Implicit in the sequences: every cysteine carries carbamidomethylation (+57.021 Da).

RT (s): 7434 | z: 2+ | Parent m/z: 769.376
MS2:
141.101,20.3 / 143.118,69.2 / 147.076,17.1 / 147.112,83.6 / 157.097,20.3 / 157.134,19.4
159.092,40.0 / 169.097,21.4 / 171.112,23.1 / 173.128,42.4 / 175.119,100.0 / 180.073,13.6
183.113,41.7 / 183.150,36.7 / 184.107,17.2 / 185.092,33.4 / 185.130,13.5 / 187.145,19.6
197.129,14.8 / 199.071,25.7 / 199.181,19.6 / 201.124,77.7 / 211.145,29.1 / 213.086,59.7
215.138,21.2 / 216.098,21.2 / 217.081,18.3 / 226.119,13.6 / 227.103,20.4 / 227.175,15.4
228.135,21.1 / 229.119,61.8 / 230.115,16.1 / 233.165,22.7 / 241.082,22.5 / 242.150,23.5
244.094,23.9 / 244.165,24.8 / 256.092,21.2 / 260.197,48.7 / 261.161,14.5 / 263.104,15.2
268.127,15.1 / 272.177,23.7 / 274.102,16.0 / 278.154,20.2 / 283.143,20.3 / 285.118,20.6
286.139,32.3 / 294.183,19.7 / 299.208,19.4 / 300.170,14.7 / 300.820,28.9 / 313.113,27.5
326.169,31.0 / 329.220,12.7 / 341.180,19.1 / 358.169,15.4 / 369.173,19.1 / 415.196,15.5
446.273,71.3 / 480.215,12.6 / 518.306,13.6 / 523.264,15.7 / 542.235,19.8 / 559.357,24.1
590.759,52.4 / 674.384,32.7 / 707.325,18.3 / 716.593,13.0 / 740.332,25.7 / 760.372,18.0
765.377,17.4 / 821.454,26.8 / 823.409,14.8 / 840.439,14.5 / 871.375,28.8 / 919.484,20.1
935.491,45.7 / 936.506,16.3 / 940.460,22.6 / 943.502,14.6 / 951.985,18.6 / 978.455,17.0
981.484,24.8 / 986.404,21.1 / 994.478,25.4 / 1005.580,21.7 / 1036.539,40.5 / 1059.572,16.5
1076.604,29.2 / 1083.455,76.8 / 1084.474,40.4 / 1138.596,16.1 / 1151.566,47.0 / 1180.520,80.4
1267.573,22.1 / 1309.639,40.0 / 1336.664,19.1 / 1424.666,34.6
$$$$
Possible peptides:
* LDGTDTNFDIWIK (90%)
PTMs: none; Chemical formula: C70H104N16O23; Calculated mass: 1536.7460 Da; Protein: Protein SGT1 homolog (Sugt1, B0BN85); Organism: Rattus norvegicus; Precursor neutral mass: 1536.737 Da
Ion assignments: 147.11 y1, 159.09 imm(W), 201.12 a2, 229.12 b2, 256.09 internal DGT-H2O, 260.20 y2, 268.13 b3-H2O, 274.10 internal DGT, 286.14 b3, 369.17 b4-H2O, 415.20 internal DIW, 446.27 y3, 559.36 y4, 674.38 y5, 760.37 p-H2O++, 821.45 y6, 935.49 y7, 1036.54 y8, 1151.57 y9, 1309.64 y11, 1424.67 y12

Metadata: The sample under study is from Rattus norvegicus. Sample conditions: strain: Sprague-Dawley; material: liver; treatment: none (standard diet alone); dose: 0 mg/kg body weight; medium: standard diet; time: 12 weeks. Cleavage enzyme: trypsin. MS/MS on Q Exactive, fragmentation by HCD.